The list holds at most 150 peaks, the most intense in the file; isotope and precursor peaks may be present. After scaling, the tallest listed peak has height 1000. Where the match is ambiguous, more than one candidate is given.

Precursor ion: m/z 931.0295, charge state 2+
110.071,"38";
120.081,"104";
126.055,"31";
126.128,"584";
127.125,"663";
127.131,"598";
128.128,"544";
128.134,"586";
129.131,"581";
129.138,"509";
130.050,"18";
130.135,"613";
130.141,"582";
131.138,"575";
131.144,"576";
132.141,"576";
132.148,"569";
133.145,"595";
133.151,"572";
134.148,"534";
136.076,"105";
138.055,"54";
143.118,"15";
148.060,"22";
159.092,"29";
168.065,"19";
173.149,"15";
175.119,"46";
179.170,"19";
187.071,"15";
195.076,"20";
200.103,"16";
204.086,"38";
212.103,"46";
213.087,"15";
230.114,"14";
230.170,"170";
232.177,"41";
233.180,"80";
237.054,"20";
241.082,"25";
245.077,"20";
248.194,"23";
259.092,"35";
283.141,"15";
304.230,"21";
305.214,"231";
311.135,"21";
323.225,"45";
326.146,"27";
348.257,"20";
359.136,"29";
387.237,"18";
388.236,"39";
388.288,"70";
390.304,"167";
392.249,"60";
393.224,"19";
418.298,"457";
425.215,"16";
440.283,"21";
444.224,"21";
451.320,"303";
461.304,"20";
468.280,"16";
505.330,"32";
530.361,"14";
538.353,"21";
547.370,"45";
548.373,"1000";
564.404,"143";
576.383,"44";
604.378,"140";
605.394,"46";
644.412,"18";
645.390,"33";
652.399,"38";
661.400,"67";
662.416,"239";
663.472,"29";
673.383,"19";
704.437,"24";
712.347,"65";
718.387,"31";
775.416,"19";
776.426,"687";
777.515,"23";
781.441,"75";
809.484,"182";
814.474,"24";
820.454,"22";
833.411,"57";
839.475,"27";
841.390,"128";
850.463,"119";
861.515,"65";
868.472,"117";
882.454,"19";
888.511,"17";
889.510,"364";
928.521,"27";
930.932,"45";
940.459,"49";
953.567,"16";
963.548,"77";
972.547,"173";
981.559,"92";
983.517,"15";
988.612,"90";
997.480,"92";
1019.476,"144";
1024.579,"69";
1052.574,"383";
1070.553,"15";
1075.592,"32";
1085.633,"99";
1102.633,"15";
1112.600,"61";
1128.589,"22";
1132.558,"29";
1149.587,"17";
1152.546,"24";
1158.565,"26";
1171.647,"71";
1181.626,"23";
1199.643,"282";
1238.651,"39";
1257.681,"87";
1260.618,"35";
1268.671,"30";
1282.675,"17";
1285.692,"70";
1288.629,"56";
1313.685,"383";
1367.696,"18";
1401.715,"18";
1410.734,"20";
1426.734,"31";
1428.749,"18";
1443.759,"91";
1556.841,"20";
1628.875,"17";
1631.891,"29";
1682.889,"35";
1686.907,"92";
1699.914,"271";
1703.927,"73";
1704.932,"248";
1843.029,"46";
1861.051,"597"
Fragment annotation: 451.320 (y1+ +K(+304.21)), 548.373 (y2+ +P), 662.416 (y3+ +N), 809.484 (y4+ +F), 972.547 (y5+ +Y), 1085.633 (y6+ +I), 1257.681 (y8+ +GD), 1443.759 (y9+ +W), 418.298 (b1+ +(+304.21)-L), 604.378 (b2+ +W), 661.400 (b3+ +G), 776.426 (b4+ +D), 889.510 (b5+ +I), 1052.574 (b6+ +Y), 1199.643 (b7+ +F), 1313.685 (b8+ +N), 1410.734 (b9+ +P), 530.361 (y2-H2O+), 645.390 (y3-NH3+), 1426.734 (y9-NH3+), 1181.626 (b7-H2O+), 390.304 (a1+), 576.383 (a2+), 861.515 (a5+), 1024.579 (a6+), 1171.647 (a7+), 1285.692 (a8+), 1861.051 (p+), 212.103 (internal-NP), 359.136 (internal-WGD), 120.081 (imm F), 136.076 (imm Y), 159.092 (imm W), 305.214 (intact tag), 126.128 (reporter ion), 127.125 (reporter ion), 127.131 (reporter ion), 128.128 (reporter ion), 128.134 (reporter ion), 129.131 (reporter ion), 129.138 (reporter ion), 130.135 (reporter ion), 130.141 (reporter ion), 131.138 (reporter ion), 131.144 (reporter ion), 132.141 (reporter ion), 132.148 (reporter ion), 133.145 (reporter ion), 133.151 (reporter ion), 134.148 (reporter ion)
Candidate sequences:
#1 (+304.21)-LWGDIYFNPK(+304.21) [0.99]
Modified residues: a TMTpro tag on the N-terminus and a TMTpro tag on K10
Precursor mass error: +0.7 ppm
Intensity explained: 79%
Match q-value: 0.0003
Protein's organism: Rattus norvegicus
Neutral mass: 1860.044 Da
Residues whose order the peaks leave open: none

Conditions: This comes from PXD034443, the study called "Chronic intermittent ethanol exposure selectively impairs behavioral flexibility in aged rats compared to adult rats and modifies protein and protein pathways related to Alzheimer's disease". Sampled organism(s): Rattus norvegicus. The sample: material: hippocampus; time: young adult (8 weeks old at start); tmt mix: ethanol gavage and water gavage rats; fraction: 18. Digestion was done with trypsin. Instrument for these spectra: Q Exactive HF.